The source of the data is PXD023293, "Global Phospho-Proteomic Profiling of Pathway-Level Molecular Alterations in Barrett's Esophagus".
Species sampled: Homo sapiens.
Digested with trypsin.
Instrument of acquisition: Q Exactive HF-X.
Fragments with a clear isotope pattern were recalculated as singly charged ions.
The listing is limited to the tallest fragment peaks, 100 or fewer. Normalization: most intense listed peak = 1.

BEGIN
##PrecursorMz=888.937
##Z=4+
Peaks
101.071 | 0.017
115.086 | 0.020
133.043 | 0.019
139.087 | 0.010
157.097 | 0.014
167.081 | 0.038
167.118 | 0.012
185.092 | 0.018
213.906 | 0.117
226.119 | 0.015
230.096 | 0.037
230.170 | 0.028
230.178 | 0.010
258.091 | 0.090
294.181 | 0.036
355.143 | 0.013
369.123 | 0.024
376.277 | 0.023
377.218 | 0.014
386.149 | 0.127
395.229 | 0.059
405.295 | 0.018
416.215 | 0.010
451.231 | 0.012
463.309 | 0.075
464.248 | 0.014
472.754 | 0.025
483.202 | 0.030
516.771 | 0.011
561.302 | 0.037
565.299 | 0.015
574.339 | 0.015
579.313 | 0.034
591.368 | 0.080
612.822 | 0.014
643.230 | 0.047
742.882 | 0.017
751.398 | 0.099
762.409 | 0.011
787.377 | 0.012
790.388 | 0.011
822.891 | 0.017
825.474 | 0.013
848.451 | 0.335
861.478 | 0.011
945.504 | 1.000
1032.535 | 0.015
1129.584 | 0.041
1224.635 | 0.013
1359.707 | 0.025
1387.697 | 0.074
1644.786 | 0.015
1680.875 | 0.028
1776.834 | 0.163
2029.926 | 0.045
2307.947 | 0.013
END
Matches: {"C[+57.0215]PQPC[+57.0215]PPQQC[+57.0215]QQK[+229.1629]YPPVTPSPPC[+57.0215]QSK[+229.1629]": "very high, 99%"}
Mods: carbamidomethylation on C1, carbamidomethylation on C5, carbamidomethylation on C10, a TMT 6/10/11-plex tag on K13, carbamidomethylation on C23 and a TMT 6/10/11-plex tag on K26
Calculated mass: 3551.7188 Da
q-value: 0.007
Protein match: Small proline-rich protein 2A (SPRR2A, P35326)
Fragment matches: Imm-Q 101.071, a1 133.043, PS-CO internal 157.097, PS-H2O internal 167.081, PS internal 185.092, PQ internal 226.119, a2 230.096, cleaved tag 230.170, b2 258.091, PPV internal 294.181, PC[+57.0215]P internal 355.143, b3-NH3 369.123, y1 376.277, b3 386.149, PPVT internal 395.229, y5-NH3²⁺ 416.215, PPQQ internal 451.231, y2 463.309, y6-H2O²⁺ 464.248, b4 483.202, y7²⁺ 516.771, y8²⁺ 565.299, y3-NH3 574.339, PPVTPS internal 579.313, y3 591.368, b5 643.230, y4 751.398, y12²⁺ 762.409, y5 848.451, y6 945.504, y7 1032.535, y8 1129.584, b14 2029.926